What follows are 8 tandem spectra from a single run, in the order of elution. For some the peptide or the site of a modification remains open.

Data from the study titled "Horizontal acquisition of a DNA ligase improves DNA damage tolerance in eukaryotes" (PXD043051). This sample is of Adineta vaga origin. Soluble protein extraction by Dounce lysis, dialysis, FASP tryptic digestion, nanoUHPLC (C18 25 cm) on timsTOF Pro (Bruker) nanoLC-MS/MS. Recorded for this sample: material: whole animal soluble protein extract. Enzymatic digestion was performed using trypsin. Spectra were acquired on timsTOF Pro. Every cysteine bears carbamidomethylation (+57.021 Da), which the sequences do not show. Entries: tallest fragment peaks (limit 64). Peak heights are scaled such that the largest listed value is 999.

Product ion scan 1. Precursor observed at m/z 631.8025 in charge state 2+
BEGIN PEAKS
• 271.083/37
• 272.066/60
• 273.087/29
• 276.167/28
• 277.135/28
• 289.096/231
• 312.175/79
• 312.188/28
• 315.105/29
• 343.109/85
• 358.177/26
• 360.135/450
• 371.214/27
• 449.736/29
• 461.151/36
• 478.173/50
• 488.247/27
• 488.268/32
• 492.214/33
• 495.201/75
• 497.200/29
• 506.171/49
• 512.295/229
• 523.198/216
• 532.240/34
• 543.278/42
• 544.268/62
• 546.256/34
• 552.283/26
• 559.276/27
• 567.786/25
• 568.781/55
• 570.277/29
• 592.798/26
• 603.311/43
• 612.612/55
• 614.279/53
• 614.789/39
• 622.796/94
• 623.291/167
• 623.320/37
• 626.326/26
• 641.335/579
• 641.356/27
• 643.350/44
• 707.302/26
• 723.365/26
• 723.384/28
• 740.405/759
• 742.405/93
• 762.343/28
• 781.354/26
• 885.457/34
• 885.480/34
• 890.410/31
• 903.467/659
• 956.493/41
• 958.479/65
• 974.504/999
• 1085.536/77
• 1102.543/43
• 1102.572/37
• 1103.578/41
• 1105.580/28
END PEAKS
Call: CQAYVETVHR, probability 0.99
Modifications: only the fixed ones; Formula: C53H83N17O17S; Calculated mass: 1261.5874 Da
Assignments:
BEGIN PEAKS
• 271.083/37 [b2-H2O]
• 272.066/60 [b2-NH3]
• 273.087/29 [unassigned]
• 276.167/28 [unassigned]
• 277.135/28 [unassigned]
• 289.096/231 [b2]
• 312.175/79 [y2]
• 312.188/28 [unassigned]
• 315.105/29 [unassigned]
• 343.109/85 [b3-NH3]
• 358.177/26 [unassigned]
• 360.135/450 [b3]
• 371.214/27 [unassigned]
• 449.736/29 [unassigned]
• 461.151/36 [unassigned]
• 478.173/50 [unassigned]
• 488.247/27 [unassigned]
• 488.268/32 [unassigned]
• 492.214/33 [unassigned]
• 495.201/75 [a4]
• 497.200/29 [unassigned]
• 506.171/49 [b4-NH3]
• 512.295/229 [y4]
• 523.198/216 [b4]
• 532.240/34 [unassigned]
• 543.278/42 [y9-NH3²⁺]
• 544.268/62 [unassigned]
• 546.256/34 [unassigned]
• 552.283/26 [unassigned]
• 559.276/27 [unassigned]
• 567.786/25 [unassigned]
• 568.781/55 [unassigned]
• 570.277/29 [unassigned]
• 592.798/26 [unassigned]
• 603.311/43 [unassigned]
• 612.612/55 [unassigned]
• 614.279/53 [unassigned]
• 614.789/39 [unassigned]
• 622.796/94 [precursor-H2O²⁺]
• 623.291/167 [precursor-NH3²⁺]
• 623.320/37 [y5-H2O]
• 626.326/26 [unassigned]
• 641.335/579 [y5]
• 641.356/27 [unassigned]
• 643.350/44 [unassigned]
• 707.302/26 [unassigned]
• 723.365/26 [unassigned]
• 723.384/28 [y6-NH3]
• 740.405/759 [y6]
• 742.405/93 [unassigned]
• 762.343/28 [unassigned]
• 781.354/26 [unassigned]
• 885.457/34 [y7-H2O]
• 885.480/34 [unassigned]
• 890.410/31 [unassigned]
• 903.467/659 [y7]
• 956.493/41 [y8-H2O]
• 958.479/65 [unassigned]
• 974.504/999 [y8]
• 1085.536/77 [y9-NH3]
• 1102.543/43 [unassigned]
• 1102.572/37 [y9]
• 1103.578/41 [y9 13C]
• 1105.580/28 [unassigned]
END PEAKS

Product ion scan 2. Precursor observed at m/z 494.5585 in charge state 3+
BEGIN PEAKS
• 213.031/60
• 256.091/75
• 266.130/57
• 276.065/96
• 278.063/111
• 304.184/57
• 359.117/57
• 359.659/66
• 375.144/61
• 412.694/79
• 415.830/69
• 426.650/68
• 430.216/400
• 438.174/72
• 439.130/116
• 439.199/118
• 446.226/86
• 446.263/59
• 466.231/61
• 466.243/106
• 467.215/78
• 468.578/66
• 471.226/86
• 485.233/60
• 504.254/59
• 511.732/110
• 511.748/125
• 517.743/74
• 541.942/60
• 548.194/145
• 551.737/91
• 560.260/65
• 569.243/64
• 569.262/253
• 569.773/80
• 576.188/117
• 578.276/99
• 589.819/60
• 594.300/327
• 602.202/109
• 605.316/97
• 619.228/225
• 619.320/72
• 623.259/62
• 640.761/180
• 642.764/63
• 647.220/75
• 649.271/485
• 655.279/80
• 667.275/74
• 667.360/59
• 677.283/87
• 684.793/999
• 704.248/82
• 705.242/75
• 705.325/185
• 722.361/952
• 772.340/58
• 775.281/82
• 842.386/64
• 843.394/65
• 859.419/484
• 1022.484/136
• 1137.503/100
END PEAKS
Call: LACDYHQQQYR, probability 0.50; or IACDYHQQQYR, probability 0.50
Assignments for the first candidate:
BEGIN PEAKS
• 213.031/60 [unassigned]
• 256.091/75 [unassigned]
• 266.130/57 [unassigned]
• 276.065/96 [int CD]
• 278.063/111 [unassigned]
• 304.184/57 [unassigned]
• 359.117/57 [unassigned]
• 359.659/66 [unassigned]
• 375.144/61 [unassigned]
• 412.694/79 [unassigned]
• 415.830/69 [unassigned]
• 426.650/68 [unassigned]
• 430.216/400 [y6²⁺]
• 438.174/72 [unassigned]
• 439.130/116 [int CDY]
• 439.199/118 [unassigned]
• 446.226/86 [unassigned]
• 446.263/59 [unassigned]
• 466.231/61 [unassigned]
• 466.243/106 [y3]
• 467.215/78 [unassigned]
• 468.578/66 [unassigned]
• 471.226/86 [unassigned]
• 485.233/60 [unassigned]
• 504.254/59 [unassigned]
• 511.732/110 [unassigned]
• 511.748/125 [y7²⁺]
• 517.743/74 [unassigned]
• 541.942/60 [unassigned]
• 548.194/145 [unassigned]
• 551.737/91 [unassigned]
• 560.260/65 [y8-H2O²⁺]
• 569.243/64 [unassigned]
• 569.262/253 [y8²⁺]
• 569.773/80 [unassigned]
• 576.188/117 [int CDYH]
• 578.276/99 [unassigned]
• 589.819/60 [unassigned]
• 594.300/327 [y4]
• 602.202/109 [unassigned]
• 605.316/97 [unassigned]
• 619.228/225 [unassigned]
• 619.320/72 [unassigned]
• 623.259/62 [b5]
• 640.761/180 [y9-NH3²⁺]
• 642.764/63 [unassigned]
• 647.220/75 [unassigned]
• 649.271/485 [y9²⁺]
• 655.279/80 [unassigned]
• 667.275/74 [unassigned]
• 667.360/59 [unassigned]
• 677.283/87 [unassigned]
• 684.793/999 [y10²⁺]
• 704.248/82 [unassigned]
• 705.242/75 [unassigned]
• 705.325/185 [y5-NH3]
• 722.361/952 [y5]
• 772.340/58 [unassigned]
• 775.281/82 [unassigned]
• 842.386/64 [y6-NH3]
• 843.394/65 [y6-NH3 13C]
• 859.419/484 [y6]
• 1022.484/136 [y7]
• 1137.503/100 [y8]
END PEAKS

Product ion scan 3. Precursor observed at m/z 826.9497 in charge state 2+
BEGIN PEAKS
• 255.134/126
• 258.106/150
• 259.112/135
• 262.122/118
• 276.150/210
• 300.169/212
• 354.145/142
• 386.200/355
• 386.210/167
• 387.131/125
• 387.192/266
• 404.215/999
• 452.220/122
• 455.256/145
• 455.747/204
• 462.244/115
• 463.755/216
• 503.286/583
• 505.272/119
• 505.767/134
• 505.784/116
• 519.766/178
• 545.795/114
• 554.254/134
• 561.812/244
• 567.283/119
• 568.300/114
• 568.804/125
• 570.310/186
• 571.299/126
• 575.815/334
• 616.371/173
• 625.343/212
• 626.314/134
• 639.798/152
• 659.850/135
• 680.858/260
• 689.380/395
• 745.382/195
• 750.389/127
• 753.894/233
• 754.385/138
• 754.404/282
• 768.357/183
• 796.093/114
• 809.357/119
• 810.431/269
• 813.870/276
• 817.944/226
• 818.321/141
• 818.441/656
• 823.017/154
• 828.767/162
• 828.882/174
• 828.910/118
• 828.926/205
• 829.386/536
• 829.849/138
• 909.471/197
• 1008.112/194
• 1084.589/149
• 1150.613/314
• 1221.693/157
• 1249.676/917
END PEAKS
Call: WLNRPNQQLVQEK, probability 0.99
Modifications: none; Formula: C73H117N23O21; Calculated mass: 1651.8794 Da
Assignments:
BEGIN PEAKS
• 255.134/126 [unassigned]
• 258.106/150 [unassigned]
• 259.112/135 [unassigned]
• 262.122/118 [unassigned]
• 276.150/210 [y2]
• 300.169/212 [b2]
• 354.145/142 [unassigned]
• 386.200/355 [y3-H2O]
• 386.210/167 [unassigned]
• 387.131/125 [unassigned]
• 387.192/266 [y3-NH3]
• 404.215/999 [y3]
• 452.220/122 [unassigned]
• 455.256/145 [unassigned]
• 455.747/204 [unassigned]
• 462.244/115 [unassigned]
• 463.755/216 [unassigned]
• 503.286/583 [y4]
• 505.272/119 [unassigned]
• 505.767/134 [unassigned]
• 505.784/116 [unassigned]
• 519.766/178 [unassigned]
• 545.795/114 [unassigned]
• 554.254/134 [unassigned]
• 561.812/244 [unassigned]
• 567.283/119 [unassigned]
• 568.300/114 [unassigned]
• 568.804/125 [unassigned]
• 570.310/186 [b4]
• 571.299/126 [unassigned]
• 575.815/334 [b9²⁺]
• 616.371/173 [y5]
• 625.343/212 [b10²⁺]
• 626.314/134 [unassigned]
• 639.798/152 [unassigned]
• 659.850/135 [unassigned]
• 680.858/260 [b11-NH3²⁺]
• 689.380/395 [b11²⁺]
• 745.382/195 [b12-NH3²⁺]
• 750.389/127 [unassigned]
• 753.894/233 [b12²⁺]
• 754.385/138 [unassigned]
• 754.404/282 [unassigned]
• 768.357/183 [unassigned]
• 796.093/114 [unassigned]
• 809.357/119 [unassigned]
• 810.431/269 [unassigned]
• 813.870/276 [unassigned]
• 817.944/226 [precursor-H2O²⁺]
• 818.321/141 [unassigned]
• 818.441/656 [precursor-NH3²⁺]
• 823.017/154 [unassigned]
• 828.767/162 [unassigned]
• 828.882/174 [unassigned]
• 828.910/118 [unassigned]
• 828.926/205 [unassigned]
• 829.386/536 [unassigned]
• 829.849/138 [unassigned]
• 909.471/197 [b7]
• 1008.112/194 [unassigned]
• 1084.589/149 [unassigned]
• 1150.613/314 [b9]
• 1221.693/157 [y10-H2O]
• 1249.676/917 [b10]
END PEAKS

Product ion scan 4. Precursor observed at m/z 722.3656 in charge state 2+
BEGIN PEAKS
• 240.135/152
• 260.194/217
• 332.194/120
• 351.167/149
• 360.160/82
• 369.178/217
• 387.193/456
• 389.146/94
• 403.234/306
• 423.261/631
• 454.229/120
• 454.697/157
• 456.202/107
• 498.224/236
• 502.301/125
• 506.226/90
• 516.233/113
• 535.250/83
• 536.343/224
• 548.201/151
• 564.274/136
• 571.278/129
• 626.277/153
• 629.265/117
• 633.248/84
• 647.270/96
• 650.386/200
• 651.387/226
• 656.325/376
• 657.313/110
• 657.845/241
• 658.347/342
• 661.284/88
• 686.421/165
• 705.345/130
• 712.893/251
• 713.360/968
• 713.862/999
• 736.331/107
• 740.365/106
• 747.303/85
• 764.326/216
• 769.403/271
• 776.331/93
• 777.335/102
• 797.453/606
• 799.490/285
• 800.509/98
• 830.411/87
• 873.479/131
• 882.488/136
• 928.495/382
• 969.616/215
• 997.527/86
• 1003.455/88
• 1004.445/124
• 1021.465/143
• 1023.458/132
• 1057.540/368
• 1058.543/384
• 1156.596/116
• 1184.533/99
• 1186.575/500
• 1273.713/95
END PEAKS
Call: EKEEMFNIYIK, probability 0.99
Modifications: none; Formula: C66H102N14O20S; Calculated mass: 1442.7116 Da
Assignments:
BEGIN PEAKS
• 240.135/152 [b2-H2O]
• 260.194/217 [y2]
• 332.194/120 [unassigned]
• 351.167/149 [unassigned]
• 360.160/82 [unassigned]
• 369.178/217 [b3-H2O]
• 387.193/456 [b3]
• 389.146/94 [unassigned]
• 403.234/306 [unassigned]
• 423.261/631 [y3]
• 454.229/120 [unassigned]
• 454.697/157 [b7²⁺]
• 456.202/107 [unassigned]
• 498.224/236 [b4-H2O]
• 502.301/125 [unassigned]
• 506.226/90 [unassigned]
• 516.233/113 [b4]
• 535.250/83 [unassigned]
• 536.343/224 [y4]
• 548.201/151 [unassigned]
• 564.274/136 [unassigned]
• 571.278/129 [unassigned]
• 626.277/153 [unassigned]
• 629.265/117 [b5-H2O]
• 633.248/84 [unassigned]
• 647.270/96 [b5]
• 650.386/200 [y5]
• 651.387/226 [unassigned]
• 656.325/376 [unassigned]
• 657.313/110 [unassigned]
• 657.845/241 [y10²⁺]
• 658.347/342 [y10²⁺ 13C]
• 661.284/88 [unassigned]
• 686.421/165 [unassigned]
• 705.345/130 [unassigned]
• 712.893/251 [unassigned]
• 713.360/968 [precursor-H2O²⁺]
• 713.862/999 [precursor-NH3²⁺]
• 736.331/107 [unassigned]
• 740.365/106 [unassigned]
• 747.303/85 [unassigned]
• 764.326/216 [unassigned]
• 769.403/271 [unassigned]
• 776.331/93 [b6-H2O]
• 777.335/102 [unassigned]
• 797.453/606 [y6]
• 799.490/285 [unassigned]
• 800.509/98 [unassigned]
• 830.411/87 [unassigned]
• 873.479/131 [unassigned]
• 882.488/136 [unassigned]
• 928.495/382 [y7]
• 969.616/215 [unassigned]
• 997.527/86 [unassigned]
• 1003.455/88 [b8-H2O]
• 1004.445/124 [b8-NH3]
• 1021.465/143 [b8]
• 1023.458/132 [unassigned]
• 1057.540/368 [y8]
• 1058.543/384 [y8 13C]
• 1156.596/116 [unassigned]
• 1184.533/99 [b9]
• 1186.575/500 [y9]
• 1273.713/95 [unassigned]
END PEAKS

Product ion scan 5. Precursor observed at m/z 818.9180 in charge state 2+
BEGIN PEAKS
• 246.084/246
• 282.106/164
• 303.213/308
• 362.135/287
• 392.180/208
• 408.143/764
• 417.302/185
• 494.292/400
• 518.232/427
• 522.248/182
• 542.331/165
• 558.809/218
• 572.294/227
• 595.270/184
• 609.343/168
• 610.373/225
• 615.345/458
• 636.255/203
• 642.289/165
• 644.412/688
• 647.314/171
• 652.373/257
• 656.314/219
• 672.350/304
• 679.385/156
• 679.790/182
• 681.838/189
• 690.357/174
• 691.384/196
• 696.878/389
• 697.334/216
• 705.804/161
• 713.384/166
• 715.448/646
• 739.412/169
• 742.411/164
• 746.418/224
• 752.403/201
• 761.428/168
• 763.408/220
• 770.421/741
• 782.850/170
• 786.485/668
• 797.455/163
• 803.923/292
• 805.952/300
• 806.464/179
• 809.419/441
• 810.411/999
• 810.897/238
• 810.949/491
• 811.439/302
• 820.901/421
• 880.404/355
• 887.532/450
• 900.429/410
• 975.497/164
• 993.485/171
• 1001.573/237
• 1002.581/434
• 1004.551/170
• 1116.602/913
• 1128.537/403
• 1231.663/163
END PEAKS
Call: DEYIDNTAADIIKR, probability 0.99
Modifications: none; Formula: C70H113N19O26; Calculated mass: 1635.8104 Da
Assignments:
BEGIN PEAKS
• 246.084/246 [unassigned]
• 282.106/164 [unassigned]
• 303.213/308 [y2]
• 362.135/287 [unassigned]
• 392.180/208 [int YID]
• 408.143/764 [b3]
• 417.302/185 [unassigned]
• 494.292/400 [unassigned]
• 518.232/427 [unassigned]
• 522.248/182 [unassigned]
• 542.331/165 [unassigned]
• 558.809/218 [y10²⁺]
• 572.294/227 [unassigned]
• 595.270/184 [unassigned]
• 609.343/168 [unassigned]
• 610.373/225 [unassigned]
• 615.345/458 [y11²⁺]
• 636.255/203 [b5]
• 642.289/165 [unassigned]
• 644.412/688 [y5]
• 647.314/171 [unassigned]
• 652.373/257 [unassigned]
• 656.314/219 [unassigned]
• 672.350/304 [unassigned]
• 679.385/156 [unassigned]
• 679.790/182 [unassigned]
• 681.838/189 [unassigned]
• 690.357/174 [unassigned]
• 691.384/196 [unassigned]
• 696.878/389 [y12²⁺]
• 697.334/216 [unassigned]
• 705.804/161 [unassigned]
• 713.384/166 [unassigned]
• 715.448/646 [y6]
• 739.412/169 [unassigned]
• 742.411/164 [unassigned]
• 746.418/224 [unassigned]
• 752.403/201 [y13-H2O²⁺]
• 761.428/168 [unassigned]
• 763.408/220 [unassigned]
• 770.421/741 [unassigned]
• 782.850/170 [unassigned]
• 786.485/668 [y7]
• 797.455/163 [unassigned]
• 803.923/292 [unassigned]
• 805.952/300 [unassigned]
• 806.464/179 [unassigned]
• 809.419/441 [unassigned]
• 810.411/999 [precursor-NH3²⁺]
• 810.897/238 [unassigned]
• 810.949/491 [unassigned]
• 811.439/302 [unassigned]
• 820.901/421 [unassigned]
• 880.404/355 [unassigned]
• 887.532/450 [y8]
• 900.429/410 [unassigned]
• 975.497/164 [unassigned]
• 993.485/171 [unassigned]
• 1001.573/237 [y9]
• 1002.581/434 [unassigned]
• 1004.551/170 [unassigned]
• 1116.602/913 [y10]
• 1128.537/403 [unassigned]
• 1231.663/163 [unassigned]
END PEAKS

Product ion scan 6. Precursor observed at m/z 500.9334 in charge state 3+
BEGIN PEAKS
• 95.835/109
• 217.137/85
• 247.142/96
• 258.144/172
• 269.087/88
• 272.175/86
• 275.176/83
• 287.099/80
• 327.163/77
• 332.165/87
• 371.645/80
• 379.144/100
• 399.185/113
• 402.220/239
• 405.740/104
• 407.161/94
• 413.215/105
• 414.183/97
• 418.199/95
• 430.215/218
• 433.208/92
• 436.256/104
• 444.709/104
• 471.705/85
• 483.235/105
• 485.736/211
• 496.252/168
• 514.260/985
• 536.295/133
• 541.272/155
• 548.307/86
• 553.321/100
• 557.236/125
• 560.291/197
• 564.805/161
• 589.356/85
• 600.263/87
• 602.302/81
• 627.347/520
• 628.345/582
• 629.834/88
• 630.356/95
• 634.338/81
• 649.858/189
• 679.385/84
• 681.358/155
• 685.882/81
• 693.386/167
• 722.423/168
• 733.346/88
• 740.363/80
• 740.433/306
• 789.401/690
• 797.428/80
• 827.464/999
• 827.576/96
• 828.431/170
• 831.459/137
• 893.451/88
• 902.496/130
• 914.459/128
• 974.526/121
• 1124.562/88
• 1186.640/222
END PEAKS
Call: MAIGGPFSLITHEK, probability 0.99
Modifications: none; Formula: C68H109N17O19S; Calculated mass: 1499.7806 Da
Assignments:
BEGIN PEAKS
• 95.835/109 [unassigned]
• 217.137/85 [unassigned]
• 247.142/96 [unassigned]
• 258.144/172 [y2-H2O]
• 269.087/88 [unassigned]
• 272.175/86 [unassigned]
• 275.176/83 [unassigned]
• 287.099/80 [unassigned]
• 327.163/77 [unassigned]
• 332.165/87 [unassigned]
• 371.645/80 [unassigned]
• 379.144/100 [unassigned]
• 399.185/113 [unassigned]
• 402.220/239 [a5]
• 405.740/104 [unassigned]
• 407.161/94 [unassigned]
• 413.215/105 [y3]
• 414.183/97 [unassigned]
• 418.199/95 [unassigned]
• 430.215/218 [b5]
• 433.208/92 [unassigned]
• 436.256/104 [unassigned]
• 444.709/104 [unassigned]
• 471.705/85 [unassigned]
• 483.235/105 [unassigned]
• 485.736/211 [unassigned]
• 496.252/168 [y4-H2O]
• 514.260/985 [y4]
• 536.295/133 [y9²⁺]
• 541.272/155 [unassigned]
• 548.307/86 [unassigned]
• 553.321/100 [unassigned]
• 557.236/125 [unassigned]
• 560.291/197 [unassigned]
• 564.805/161 [y10²⁺]
• 589.356/85 [unassigned]
• 600.263/87 [unassigned]
• 602.302/81 [unassigned]
• 627.347/520 [y5]
• 628.345/582 [unassigned]
• 629.834/88 [unassigned]
• 630.356/95 [unassigned]
• 634.338/81 [unassigned]
• 649.858/189 [y12²⁺]
• 679.385/84 [unassigned]
• 681.358/155 [unassigned]
• 685.882/81 [unassigned]
• 693.386/167 [unassigned]
• 722.423/168 [y6-H2O]
• 733.346/88 [unassigned]
• 740.363/80 [unassigned]
• 740.433/306 [y6]
• 789.401/690 [unassigned]
• 797.428/80 [unassigned]
• 827.464/999 [y7]
• 827.576/96 [unassigned]
• 828.431/170 [unassigned]
• 831.459/137 [unassigned]
• 893.451/88 [unassigned]
• 902.496/130 [unassigned]
• 914.459/128 [unassigned]
• 974.526/121 [y8]
• 1124.562/88 [unassigned]
• 1186.640/222 [unassigned]
END PEAKS

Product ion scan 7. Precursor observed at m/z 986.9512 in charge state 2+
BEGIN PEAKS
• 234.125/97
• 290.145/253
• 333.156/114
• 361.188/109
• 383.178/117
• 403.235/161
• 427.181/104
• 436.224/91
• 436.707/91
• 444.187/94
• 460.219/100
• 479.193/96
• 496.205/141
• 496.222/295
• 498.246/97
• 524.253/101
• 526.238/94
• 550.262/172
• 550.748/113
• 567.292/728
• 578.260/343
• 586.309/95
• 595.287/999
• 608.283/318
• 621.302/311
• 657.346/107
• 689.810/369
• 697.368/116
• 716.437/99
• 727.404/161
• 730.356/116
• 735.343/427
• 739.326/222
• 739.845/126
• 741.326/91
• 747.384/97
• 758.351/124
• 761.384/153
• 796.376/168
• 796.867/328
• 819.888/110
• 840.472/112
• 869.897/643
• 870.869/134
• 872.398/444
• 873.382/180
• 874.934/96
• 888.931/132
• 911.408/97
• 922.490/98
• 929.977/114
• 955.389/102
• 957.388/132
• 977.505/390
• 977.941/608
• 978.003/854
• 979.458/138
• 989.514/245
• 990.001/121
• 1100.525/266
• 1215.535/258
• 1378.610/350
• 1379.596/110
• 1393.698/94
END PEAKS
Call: YAFNVYDLDHNSMIDR, probability 0.99
Modifications: none; Formula: C87H125N23O28S; Calculated mass: 1971.8785 Da
Assignments:
BEGIN PEAKS
• 234.125/97 [unassigned]
• 290.145/253 [y2]
• 333.156/114 [int AFN]
• 361.188/109 [int FNV]
• 383.178/117 [unassigned]
• 403.235/161 [y3]
• 427.181/104 [unassigned]
• 436.224/91 [unassigned]
• 436.707/91 [unassigned]
• 444.187/94 [unassigned]
• 460.219/100 [unassigned]
• 479.193/96 [b4-NH3]
• 496.205/141 [unassigned]
• 496.222/295 [b4]
• 498.246/97 [unassigned]
• 524.253/101 [int FNVY]
• 526.238/94 [unassigned]
• 550.262/172 [unassigned]
• 550.748/113 [unassigned]
• 567.292/728 [a5]
• 578.260/343 [b5-NH3]
• 586.309/95 [unassigned]
• 595.287/999 [b5]
• 608.283/318 [y10²⁺]
• 621.302/311 [y5]
• 657.346/107 [unassigned]
• 689.810/369 [y11²⁺]
• 697.368/116 [unassigned]
• 716.437/99 [unassigned]
• 727.404/161 [unassigned]
• 730.356/116 [a6]
• 735.343/427 [y6]
• 739.326/222 [y12²⁺]
• 739.845/126 [unassigned]
• 741.326/91 [b6-NH3]
• 747.384/97 [unassigned]
• 758.351/124 [b6]
• 761.384/153 [unassigned]
• 796.376/168 [y13²⁺]
• 796.867/328 [unassigned]
• 819.888/110 [unassigned]
• 840.472/112 [unassigned]
• 869.897/643 [y14²⁺]
• 870.869/134 [unassigned]
• 872.398/444 [y7]
• 873.382/180 [b7]
• 874.934/96 [unassigned]
• 888.931/132 [unassigned]
• 911.408/97 [unassigned]
• 922.490/98 [unassigned]
• 929.977/114 [unassigned]
• 955.389/102 [unassigned]
• 957.388/132 [unassigned]
• 977.505/390 [unassigned]
• 977.941/608 [precursor-H2O²⁺]
• 978.003/854 [unassigned]
• 979.458/138 [unassigned]
• 989.514/245 [unassigned]
• 990.001/121 [unassigned]
• 1100.525/266 [y9]
• 1215.535/258 [y10]
• 1378.610/350 [y11]
• 1379.596/110 [unassigned]
• 1393.698/94 [unassigned]
END PEAKS

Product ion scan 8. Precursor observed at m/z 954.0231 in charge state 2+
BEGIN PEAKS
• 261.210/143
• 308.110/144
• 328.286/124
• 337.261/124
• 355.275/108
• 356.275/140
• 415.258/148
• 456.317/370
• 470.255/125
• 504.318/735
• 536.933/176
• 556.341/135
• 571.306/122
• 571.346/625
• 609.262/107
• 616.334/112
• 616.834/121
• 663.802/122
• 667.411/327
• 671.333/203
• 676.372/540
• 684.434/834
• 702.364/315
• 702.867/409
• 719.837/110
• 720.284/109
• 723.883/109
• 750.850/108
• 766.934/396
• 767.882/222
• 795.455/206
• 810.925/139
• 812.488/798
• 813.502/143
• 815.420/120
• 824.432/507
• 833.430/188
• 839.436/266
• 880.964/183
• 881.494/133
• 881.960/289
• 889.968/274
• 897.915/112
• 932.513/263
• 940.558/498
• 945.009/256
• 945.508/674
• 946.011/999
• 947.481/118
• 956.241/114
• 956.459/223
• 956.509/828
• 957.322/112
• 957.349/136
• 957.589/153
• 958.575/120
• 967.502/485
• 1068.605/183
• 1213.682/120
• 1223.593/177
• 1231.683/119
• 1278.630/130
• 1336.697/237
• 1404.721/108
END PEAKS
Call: KLLTDLQQQYGDMLIK, probability 0.99
Modifications: none; Formula: C85H143N21O26S; Calculated mass: 1906.0234 Da
Assignments:
BEGIN PEAKS
• 261.210/143 [unassigned]
• 308.110/144 [unassigned]
• 328.286/124 [unassigned]
• 337.261/124 [b3-H2O]
• 355.275/108 [b3]
• 356.275/140 [unassigned]
• 415.258/148 [unassigned]
• 456.317/370 [b4]
• 470.255/125 [unassigned]
• 504.318/735 [y4]
• 536.933/176 [unassigned]
• 556.341/135 [unassigned]
• 571.306/122 [unassigned]
• 571.346/625 [b5]
• 609.262/107 [unassigned]
• 616.334/112 [b10²⁺]
• 616.834/121 [b10²⁺ 13C]
• 663.802/122 [unassigned]
• 667.411/327 [b6-NH3]
• 671.333/203 [unassigned]
• 676.372/540 [y6]
• 684.434/834 [b6]
• 702.364/315 [b12²⁺]
• 702.867/409 [b12²⁺ 13C]
• 719.837/110 [unassigned]
• 720.284/109 [unassigned]
• 723.883/109 [unassigned]
• 750.850/108 [unassigned]
• 766.934/396 [unassigned]
• 767.882/222 [b13²⁺]
• 795.455/206 [b7-NH3]
• 810.925/139 [unassigned]
• 812.488/798 [b7]
• 813.502/143 [unassigned]
• 815.420/120 [b14-H2O²⁺]
• 824.432/507 [b14²⁺]
• 833.430/188 [y14²⁺]
• 839.436/266 [y7]
• 880.964/183 [b15²⁺]
• 881.494/133 [unassigned]
• 881.960/289 [unassigned]
• 889.968/274 [y15²⁺]
• 897.915/112 [unassigned]
• 932.513/263 [unassigned]
• 940.558/498 [b8]
• 945.009/256 [precursor-H2O²⁺]
• 945.508/674 [precursor-NH3²⁺]
• 946.011/999 [precursor-NH3²⁺ 13C]
• 947.481/118 [unassigned]
• 956.241/114 [unassigned]
• 956.459/223 [unassigned]
• 956.509/828 [unassigned]
• 957.322/112 [unassigned]
• 957.349/136 [unassigned]
• 957.589/153 [unassigned]
• 958.575/120 [unassigned]
• 967.502/485 [y8]
• 1068.605/183 [b9]
• 1213.682/120 [unassigned]
• 1223.593/177 [y10]
• 1231.683/119 [b10]
• 1278.630/130 [unassigned]
• 1336.697/237 [y11]
• 1404.721/108 [unassigned]
END PEAKS